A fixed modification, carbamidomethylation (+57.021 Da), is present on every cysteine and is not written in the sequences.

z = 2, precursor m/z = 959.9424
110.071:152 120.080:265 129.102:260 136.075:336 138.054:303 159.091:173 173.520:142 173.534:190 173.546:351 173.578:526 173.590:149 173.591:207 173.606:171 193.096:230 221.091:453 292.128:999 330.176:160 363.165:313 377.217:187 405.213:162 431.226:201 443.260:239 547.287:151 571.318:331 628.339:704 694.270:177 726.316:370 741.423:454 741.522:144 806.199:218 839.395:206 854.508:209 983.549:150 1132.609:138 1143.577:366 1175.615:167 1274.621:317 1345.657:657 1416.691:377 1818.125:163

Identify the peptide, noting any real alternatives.
GYALAAMCEILGGALS[Phospho]GGK
Confidence in the match: 99%
Not ruled out: none close

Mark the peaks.
726.316: y8; 839.395: y9; 221.091: b2; 292.128: b3; 405.213: b4; 547.287: b6; 129.102: y1-H2O; 330.176: y4-H3PO4; 443.260: y5-H3PO4; 571.318: y7-H3PO4; 628.339: y8-H3PO4; 741.423: y9-H3PO4; 854.508: y10-H3PO4; 983.549: y11-H3PO4; 1143.577: y12-H3PO4; 1274.621: y13-H3PO4; 1345.657: y14-H3PO4; 1416.691: y15-H3PO4; 193.096: a2; 377.217: a4; 136.075: Y immonium

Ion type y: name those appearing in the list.
y8 and y9.